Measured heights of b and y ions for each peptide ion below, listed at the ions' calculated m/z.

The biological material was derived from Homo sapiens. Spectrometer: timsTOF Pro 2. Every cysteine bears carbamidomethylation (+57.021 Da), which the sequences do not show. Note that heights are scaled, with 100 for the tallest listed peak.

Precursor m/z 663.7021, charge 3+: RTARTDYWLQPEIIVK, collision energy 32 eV
246.18 [40] y2+, 351.19 [100] b6++, 563.34 [28] y9++, 646.33 [55] b10++, 698.44 [43] y6+
759.38 [52] b12++, 815.92 [76] b13++, 826.50 [72] y7+, 864.43 [10] b7+, 872.46 [50] b14++
922.00 [39] b15++, 1288.73 [15] y10+

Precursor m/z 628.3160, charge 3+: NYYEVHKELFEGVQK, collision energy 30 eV
374.24 [59] y3+, 431.26 [78] y4+, 560.30 [80] y5+, 607.83 [88] y10++, 707.37 [62] y6+
721.89 [71] y12++, 803.42 [72] y13++, 804.89 [100] b13++, 884.95 [89] y14++, 949.50 [74] y8+

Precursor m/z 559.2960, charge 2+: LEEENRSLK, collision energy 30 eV
147.11 [7] y1+, 347.23 [30] y3+, 503.33 [54] y4+, 617.37 [32] y5+, 746.42 [39] y6+
771.36 [7] b6+, 858.40 [25] b7+, 875.46 [57] y7+, 971.48 [100] b8+, 1004.50 [6] y8+

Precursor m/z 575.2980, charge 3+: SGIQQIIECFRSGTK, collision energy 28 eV
258.14 [46] b3+, 386.20 [44] b4+, 428.21 [47] y7++, 492.73 [71] y8++, 514.26 [46] b5+
549.27 [34] y9++, 605.82 [100] y10++, 627.35 [41] b6+, 669.85 [85] y11++, 695.38 [45] y6+
733.87 [61] y12++, 740.43 [21] b7+, 790.42 [65] y13++, 818.93 [29] y14++, 855.41 [24] y7+
984.46 [48] y8+, 1097.54 [19] y9+

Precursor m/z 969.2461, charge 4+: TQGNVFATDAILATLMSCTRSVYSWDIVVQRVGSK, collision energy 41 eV
230.11 [55] b2+, 234.14 [40] y2+, 287.14 [49] b3+, 401.18 [60] b4+, 500.25 [100] b5+
546.34 [40] y5+, 643.86 [58] y11++, 647.31 [20] b6+, 674.39 [51] y6+, 687.38 [36] y12++
718.35 [43] b7+, 768.91 [39] y13++, 773.46 [38] y7+, 824.42 [49] y21+++, 872.53 [26] y8+
985.62 [19] y9+, 1070.55 [26] y18++, 1076.53 [45] b20++, 1114.07 [30] y19++, 1118.55 [26] b11+
1236.13 [37] y21++, 1378.71 [31] y24++, 1435.26 [14] y25++, 1445.18 [16] b26++, 1578.81 [13] y28++

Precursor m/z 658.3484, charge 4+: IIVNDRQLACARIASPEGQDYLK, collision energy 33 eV
326.24 [48] b3+, 362.19 [65] y6++, 423.26 [42] y3+, 475.23 [72] y8++, 512.30 [15] b9++
538.29 [63] y4+, 666.35 [61] y5+, 723.37 [100] y6+, 724.38 [71] y13++, 797.95 [63] b14++
804.40 [43] y14++, 839.47 [47] b7+, 839.91 [77] y15++, 841.46 [91] b15++, 852.41 [34] y7+
896.46 [29] y16++, 949.46 [15] y8+, 952.56 [32] b8+, 954.51 [51] b17++, 960.49 [13] y17++
1036.49 [7] y9+, 1047.05 [36] b19++, 1104.56 [39] b20++, 1107.53 [48] y10+, 1186.09 [27] b21++

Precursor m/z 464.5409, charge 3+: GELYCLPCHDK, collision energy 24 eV
399.20 [15] y3+, 463.22 [46] b4+, 465.20 [65] y7++, 546.73 [84] y8++, 603.28 [93] y9++
623.25 [83] b5+, 623.26 [43] b10++, 656.28 [100] y5+, 769.37 [39] y6+, 929.40 [45] y7+
1092.46 [25] y8+

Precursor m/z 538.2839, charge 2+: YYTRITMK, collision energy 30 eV
278.15 [100] y2+, 379.20 [55] y3+, 584.28 [56] b4+, 648.39 [27] y5+, 697.37 [38] b5+
749.43 [93] y6+, 798.41 [44] b6+, 912.50 [60] y7+, 929.45 [96] b7+

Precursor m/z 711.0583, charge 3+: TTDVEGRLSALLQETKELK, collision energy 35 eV
260.20 [34] y2+, 318.13 [50] b3+, 389.24 [48] y3+, 417.20 [27] b4+, 438.25 [29] y7++
480.24 [34] b9++, 494.79 [56] y8++, 515.76 [86] b10++, 517.33 [30] y4+, 551.33 [34] y9++
572.30 [71] b11++, 586.85 [35] y10++, 618.38 [45] y5+, 628.85 [32] b12++, 747.42 [31] y6+
757.40 [31] b14++, 759.36 [29] b7+, 793.47 [39] y14++, 857.99 [100] y15++, 875.48 [71] y7+
907.52 [38] y16++, 936.49 [39] b17++, 959.48 [29] b9+, 965.04 [97] y17++, 988.57 [32] y8+
993.03 [37] b18++, 1015.56 [35] y18++, 1030.52 [19] b10+, 1101.65 [44] y9+, 1143.60 [31] b11+
1172.69 [24] y10+, 1256.68 [17] b12+, 1384.74 [26] b13+

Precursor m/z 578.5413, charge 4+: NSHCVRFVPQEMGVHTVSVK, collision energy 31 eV
333.21 [39] y3+, 335.70 [100] y6++, 339.14 [41] b3+, 377.67 [85] b6++, 432.28 [38] y4+
451.21 [58] b7++, 479.26 [71] y9++, 499.17 [20] b4+, 500.74 [73] b8++, 533.33 [39] y5+
543.78 [39] y10++, 549.27 [48] b9++, 607.81 [30] y11++, 613.30 [47] b10++, 656.34 [70] y12++
670.39 [67] y6+, 677.82 [58] b11++, 743.34 [46] b12++, 754.34 [15] b6+, 769.46 [39] y7+
771.85 [44] b13++, 821.38 [51] b14++, 826.48 [27] y8+, 889.91 [42] b15++, 901.41 [25] b7+
940.44 [34] b16++, 957.52 [34] y9+, 987.01 [21] y17++, 1000.48 [23] b8+, 1033.49 [36] b18++
1086.56 [19] y10+, 1214.62 [36] y11+, 1225.59 [19] b10+

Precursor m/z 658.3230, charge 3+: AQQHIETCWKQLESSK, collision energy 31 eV
200.10 [39] b2+, 321.18 [16] y3+, 328.16 [29] b3+, 410.23 [100] y7++, 450.22 [75] y4+
465.22 [34] b4+, 484.72 [44] b8++, 563.30 [22] y5+, 578.30 [52] b5+, 633.81 [54] y10++
691.36 [37] y6+, 698.33 [42] y11++, 707.35 [22] b6+, 754.87 [16] y12++, 762.37 [49] b12++
808.39 [32] b7+, 819.46 [40] y7+, 823.40 [73] y13++, 826.90 [40] b13++, 870.41 [47] b14++
887.43 [31] y14++, 1005.54 [22] y8+, 1154.50 [24] b9+, 1266.61 [33] y10+

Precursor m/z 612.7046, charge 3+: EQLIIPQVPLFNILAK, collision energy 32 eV
258.11 [94] b2+, 331.23 [100] y3+, 371.19 [25] b3+, 458.29 [74] y8++, 484.28 [92] b4+
597.36 [88] b5+, 676.92 [12] y12++, 705.43 [93] y6+, 818.51 [48] y7+, 822.47 [52] b7+
915.57 [82] y8+, 921.54 [34] b8+, 1014.63 [48] y9+, 1142.69 [36] y10+

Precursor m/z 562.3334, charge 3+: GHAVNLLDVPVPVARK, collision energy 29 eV
266.12 [58] b3+, 285.69 [35] y5++, 353.21 [39] b7++, 365.19 [12] b4+, 374.25 [19] y3+
383.75 [40] y7++, 410.72 [47] b8++, 433.28 [38] y8++, 460.25 [39] b9++, 473.32 [27] y4+
479.24 [29] b5+, 508.78 [37] b10++, 570.37 [62] y5+, 592.32 [69] b6+, 669.44 [34] y6+
705.40 [21] b7+, 745.96 [13] y14++, 766.49 [100] y7+, 814.49 [10] y15++, 820.43 [82] b8+
865.56 [32] y8+, 919.50 [44] b9+, 980.59 [18] y9+, 1093.67 [24] y10+, 1115.62 [7] b11+

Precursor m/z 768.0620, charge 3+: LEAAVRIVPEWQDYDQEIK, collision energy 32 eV
243.13 [25] b2+, 314.17 [14] b3+, 377.23 [27] b7++, 385.21 [29] b4+, 389.24 [21] y3+
426.77 [29] b8++, 475.30 [26] b9++, 517.30 [19] y4+, 519.74 [23] y8++, 539.82 [26] b10++
612.78 [33] y9++, 632.33 [25] y5+, 632.86 [28] b11++, 640.38 [32] b6+, 696.89 [26] b12++
725.83 [35] y11++, 753.46 [35] b7+, 754.40 [22] b13++, 775.36 [16] y12++, 795.39 [24] y6+
835.93 [12] b14++, 852.53 [100] b8+, 909.95 [20] y14++, 910.42 [69] y7+, 949.58 [11] b9+
959.49 [19] y15++, 995.01 [24] y16++, 1021.99 [53] b17++, 1030.53 [80] y17++, 1038.47 [19] y8+
1078.54 [29] b18++, 1078.63 [28] b10+, 1095.05 [5] y18++, 1224.55 [23] y9+, 1264.70 [14] b11+
1353.60 [8] y10+, 1450.65 [14] y11+